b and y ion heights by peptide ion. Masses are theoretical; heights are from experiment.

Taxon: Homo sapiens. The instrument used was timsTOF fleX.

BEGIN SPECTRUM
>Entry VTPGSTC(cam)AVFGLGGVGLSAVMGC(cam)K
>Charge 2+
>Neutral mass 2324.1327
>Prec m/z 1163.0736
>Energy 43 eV
Ion m/z,rel. int.,Ion
752.34,39.43,y7
865.43,73.24,y8
873.41,100.00,b9
1020.48,28.17,b10
1135.56,25.34,y12
END SPECTRUM

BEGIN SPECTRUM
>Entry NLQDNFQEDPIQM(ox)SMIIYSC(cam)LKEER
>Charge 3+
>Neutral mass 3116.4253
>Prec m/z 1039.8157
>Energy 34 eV
Ion m/z,rel. int.,Ion
471.22,12.85,b4
732.33,64.31,b6
860.39,71.44,b7
1065.01,41.43,y17²⁺
1104.46,38.57,b9
1129.53,61.43,y18²⁺
1193.56,65.72,y19²⁺
1267.09,28.56,y20²⁺
1381.63,100.00,y22²⁺
END SPECTRUM

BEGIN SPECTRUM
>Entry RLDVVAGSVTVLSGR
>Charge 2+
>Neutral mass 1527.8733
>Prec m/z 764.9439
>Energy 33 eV
Ion m/z,rel. int.,Ion
385.22,32.10,b3
432.26,34.57,y4
583.36,100.00,b5
875.49,79.00,y9
946.53,88.87,y10
998.56,39.50,b10
1045.60,11.11,y11
1144.67,23.46,y12
END SPECTRUM

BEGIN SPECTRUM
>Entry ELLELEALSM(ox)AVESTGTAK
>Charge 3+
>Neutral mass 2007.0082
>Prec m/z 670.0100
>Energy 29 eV
Ion m/z,rel. int.,Ion
356.22,57.96,b3
376.22,35.23,y4
549.26,100.00,y11²⁺
564.30,70.46,y6
605.80,62.50,y12²⁺
693.34,81.84,y7
727.39,72.71,b6
792.41,53.42,y8
798.42,44.31,b7
863.45,47.73,y9
911.51,57.96,b8
1097.51,51.12,y11
END SPECTRUM

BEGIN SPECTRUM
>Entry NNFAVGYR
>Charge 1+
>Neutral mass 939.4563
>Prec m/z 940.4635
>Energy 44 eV
Ion m/z,rel. int.,Ion
376.16,100.00,b3
447.20,65.43,b4
494.27,65.43,y4
546.27,25.93,b5
603.29,80.22,b6
712.38,75.29,y6
766.35,37.04,b7
END SPECTRUM

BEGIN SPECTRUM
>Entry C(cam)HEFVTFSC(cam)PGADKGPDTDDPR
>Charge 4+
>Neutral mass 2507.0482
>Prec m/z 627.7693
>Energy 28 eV
Ion m/z,rel. int.,Ion
298.10,56.98,b2
670.81,100.00,y13²⁺
673.28,52.00,b5
774.32,38.99,b6
794.34,31.01,y15²⁺
815.35,58.01,y7
867.87,64.01,y16²⁺
872.37,49.00,y8
1115.50,46.00,y10
1168.46,36.01,b9
END SPECTRUM

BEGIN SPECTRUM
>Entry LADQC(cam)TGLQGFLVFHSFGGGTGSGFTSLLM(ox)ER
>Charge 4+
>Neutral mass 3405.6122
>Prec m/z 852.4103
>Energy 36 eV
Ion m/z,rel. int.,Ion
428.21,19.42,b4
451.20,48.19,y3
564.28,41.72,y4
588.24,36.69,b5
607.30,50.34,y11²⁺
657.82,6.48,y12²⁺
677.37,93.51,y5
689.29,37.40,b6
746.31,41.72,b7
764.40,69.78,y6
844.42,53.96,b15²⁺
859.40,18.70,b8
860.40,33.11,y17²⁺
865.44,72.66,y7
987.46,39.58,b9
1012.51,28.05,y8
1018.49,39.58,b19²⁺
1044.48,100.00,b10
1047.00,25.90,b20²⁺
1069.53,17.98,y9
1097.52,36.69,b21²⁺
1169.55,29.49,b23²⁺
1198.06,30.22,b24²⁺
1271.59,28.05,b25²⁺
1304.63,18.70,b12
1365.63,30.93,b27²⁺
END SPECTRUM

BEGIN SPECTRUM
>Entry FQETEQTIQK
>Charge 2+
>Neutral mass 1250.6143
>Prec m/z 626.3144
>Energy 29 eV
Ion m/z,rel. int.,Ion
276.13,97.36,b2
388.26,90.77,y3
405.18,28.96,b3
489.30,97.36,y4
506.22,46.04,b4
617.36,44.73,y5
635.27,61.87,b5
746.40,11.84,y6
763.33,40.80,b6
847.45,100.00,y7
864.37,85.55,b7
976.49,64.45,y8
977.46,36.84,b8
END SPECTRUM

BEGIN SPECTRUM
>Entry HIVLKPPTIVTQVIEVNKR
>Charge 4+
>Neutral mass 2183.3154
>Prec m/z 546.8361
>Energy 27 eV
Ion m/z,rel. int.,Ion
379.73,75.34,y6²⁺
417.26,41.31,y3
463.30,23.91,b4
516.33,37.67,y4
549.86,100.00,b10²⁺
591.40,14.49,b5
593.35,49.27,y10²⁺
600.38,73.93,b11²⁺
645.37,66.65,y5
664.41,50.73,b12²⁺
700.42,30.44,y12²⁺
713.94,44.21,b13²⁺
748.94,53.61,y13²⁺
758.45,43.48,y6
797.47,35.50,y14²⁺
857.52,43.48,y7
918.06,35.50,y16²⁺
985.58,38.40,y8
999.63,23.91,b9
1098.70,6.52,b10
END SPECTRUM

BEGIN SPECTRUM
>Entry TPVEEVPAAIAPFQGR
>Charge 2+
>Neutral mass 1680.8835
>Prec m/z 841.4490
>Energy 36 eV
Ion m/z,rel. int.,Ion
427.22,77.39,b4
507.27,100.00,y4
556.26,55.96,b5
604.32,100.00,y5
655.33,75.00,b6
675.36,11.90,y6
752.38,67.87,b7
788.44,79.79,y7
859.48,30.96,y8
1007.54,25.00,b10
1027.57,72.61,y10
1078.58,38.09,b11
1384.72,54.79,y13
END SPECTRUM

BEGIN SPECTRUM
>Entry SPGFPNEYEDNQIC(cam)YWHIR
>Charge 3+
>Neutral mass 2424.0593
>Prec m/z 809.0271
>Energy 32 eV
Ion m/z,rel. int.,Ion
389.18,45.36,b4
425.26,32.40,y3
467.72,50.00,y6²⁺
486.23,50.00,b5
588.29,61.13,y8²⁺
611.34,41.67,y4
645.31,79.64,y9²⁺
702.83,62.94,y10²⁺
729.32,44.43,b7
774.40,100.00,y5
848.88,64.79,y12²⁺
892.38,20.37,b8
934.44,57.42,y6
970.42,64.79,y14²⁺
1018.95,67.58,y15²⁺
1021.43,26.86,b9
1047.52,94.43,y7
1092.48,56.49,y16²⁺
1120.99,11.11,y17²⁺
1125.98,66.65,b18²⁺
1136.45,32.40,b10
1378.55,16.66,b12
END SPECTRUM

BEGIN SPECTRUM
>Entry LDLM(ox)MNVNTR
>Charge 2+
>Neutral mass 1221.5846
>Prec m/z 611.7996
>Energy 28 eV
Ion m/z,rel. int.,Ion
229.12,26.59,b2
390.21,17.72,y3
489.24,100.00,b4
489.28,67.09,y4
603.32,82.28,y5
620.28,32.91,b5
734.32,24.05,b6
734.36,46.83,y6
833.39,69.63,b7
881.40,35.45,y7
994.48,72.17,y8
1109.51,50.63,y9
END SPECTRUM

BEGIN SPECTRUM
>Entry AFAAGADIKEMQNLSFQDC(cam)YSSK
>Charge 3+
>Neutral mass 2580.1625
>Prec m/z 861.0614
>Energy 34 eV
Ion m/z,rel. int.,Ion
290.15,23.33,b3
321.18,32.50,y3
361.19,50.83,b4
484.24,45.00,y4
489.25,49.17,b6
561.23,60.01,y9²⁺
617.30,65.82,b12²⁺
617.77,64.16,y10²⁺
644.27,38.33,y5
674.32,62.50,b13²⁺
717.36,64.16,b8
730.86,53.32,b14²⁺
759.30,31.67,y6
774.38,41.67,b15²⁺
804.35,36.67,y13²⁺
887.36,34.16,y7
974.49,16.66,b10
989.46,63.33,y16²⁺
1034.42,23.33,y8
1046.97,58.35,y17²⁺
1082.49,38.33,y18²⁺
1105.53,25.00,b11
1111.00,68.31,y19²⁺
1121.46,100.00,y9
1146.52,61.67,y20²⁺
1174.52,32.50,b21²⁺
1182.04,85.84,y21²⁺
1234.54,7.50,y10
1347.64,25.83,b13
1460.72,47.51,b14
END SPECTRUM

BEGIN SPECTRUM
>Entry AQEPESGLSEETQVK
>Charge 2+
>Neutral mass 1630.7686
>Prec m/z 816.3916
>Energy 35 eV
Ion m/z,rel. int.,Ion
812.38,26.05,b8
820.40,35.91,y7
933.49,100.00,y8
990.51,35.91,y9
1028.45,16.91,b10
1077.54,7.04,y10
1303.64,23.24,y12
END SPECTRUM